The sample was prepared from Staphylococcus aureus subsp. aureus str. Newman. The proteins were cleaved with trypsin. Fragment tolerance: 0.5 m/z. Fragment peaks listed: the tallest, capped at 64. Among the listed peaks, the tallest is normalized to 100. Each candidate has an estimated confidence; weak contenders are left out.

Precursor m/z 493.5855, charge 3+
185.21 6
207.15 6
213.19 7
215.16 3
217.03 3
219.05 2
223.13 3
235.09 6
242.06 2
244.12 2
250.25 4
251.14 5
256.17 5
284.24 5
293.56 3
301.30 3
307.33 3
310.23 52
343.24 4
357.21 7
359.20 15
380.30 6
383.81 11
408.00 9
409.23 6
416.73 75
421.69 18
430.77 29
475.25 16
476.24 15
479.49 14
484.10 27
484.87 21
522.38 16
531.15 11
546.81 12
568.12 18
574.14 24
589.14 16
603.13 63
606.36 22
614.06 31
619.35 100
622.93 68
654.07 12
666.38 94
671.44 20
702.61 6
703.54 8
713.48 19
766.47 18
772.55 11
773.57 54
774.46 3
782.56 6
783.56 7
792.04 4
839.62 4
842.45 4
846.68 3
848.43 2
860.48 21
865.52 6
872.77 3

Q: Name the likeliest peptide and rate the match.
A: FSELHVFPYSPR, probability 0.99

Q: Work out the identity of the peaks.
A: 207.15 [a2], 235.09 [b2], 310.23 [y5++], 357.21 [b6++], 359.20 [y3], 383.81 [y6++], 430.77 [b7++], 479.49 [b8++], 522.38 [y4], 619.35 [y5], 622.93 [y10++], 666.38 [y11++], 713.48 [b6], 766.47 [y6], 842.45 [b7-H2O], 860.48 [b7], 865.52 [y7]